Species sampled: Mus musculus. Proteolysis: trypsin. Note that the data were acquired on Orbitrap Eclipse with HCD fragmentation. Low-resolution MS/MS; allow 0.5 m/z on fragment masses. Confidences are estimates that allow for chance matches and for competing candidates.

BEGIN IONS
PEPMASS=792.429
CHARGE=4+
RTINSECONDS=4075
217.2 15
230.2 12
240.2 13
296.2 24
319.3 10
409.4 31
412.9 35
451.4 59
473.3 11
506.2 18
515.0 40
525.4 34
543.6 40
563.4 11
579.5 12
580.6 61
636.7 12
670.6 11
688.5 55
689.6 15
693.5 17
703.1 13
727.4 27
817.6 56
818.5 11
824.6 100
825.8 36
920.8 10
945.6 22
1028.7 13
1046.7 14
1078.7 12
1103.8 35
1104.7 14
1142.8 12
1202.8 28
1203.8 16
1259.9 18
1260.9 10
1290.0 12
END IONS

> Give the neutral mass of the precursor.
The neutral mass is 3165.687 Da, from (m/z − 1.00728) × 4.

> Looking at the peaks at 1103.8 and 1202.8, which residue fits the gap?
A difference of 99.0 is observed; it matches valine (V), residue mass 99.1.

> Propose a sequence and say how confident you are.
(tmtpro)-GYYEQTGVGPLPVVLFNGM(ox)PFEK(tmtpro) (90%)

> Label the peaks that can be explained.
451.4: y1 | 580.6: y2 | 727.4: y3 | 824.6: y4 | 412.9: y4 2+ | 1028.7: y6 | 515.0: y6 2+ | 1142.8: y7 | 1290.0: y8 | 525.4: b2 | 688.5: b3 | 817.6: b4 | 409.4: b4 2+ | 945.6: b5 | 1046.7: b6 | 1103.8: b7 | 1202.8: b8 | 1259.9: b9 | 563.4: y2-NH3 | 670.6: b3-H2O | 689.6: b3 iso1 | 818.5: b4 iso1 | 825.8: y4 iso1 | 1104.7: b7 iso1 | 1203.8: b8 iso1 | 1260.9: b9 iso1

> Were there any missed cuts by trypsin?
No, none.

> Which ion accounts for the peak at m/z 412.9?
mz=412.9; ion=y4 2+; description=the last 4 residues (PFEK), charge 2+

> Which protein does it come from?
UDP-glucose:glycoprotein glucosyltransferase 1 (Uggt1, Q6P5E4), residues 621 to 643.

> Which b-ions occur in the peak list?
b2, b3, b4, b5, b6, b7, b8 and b9.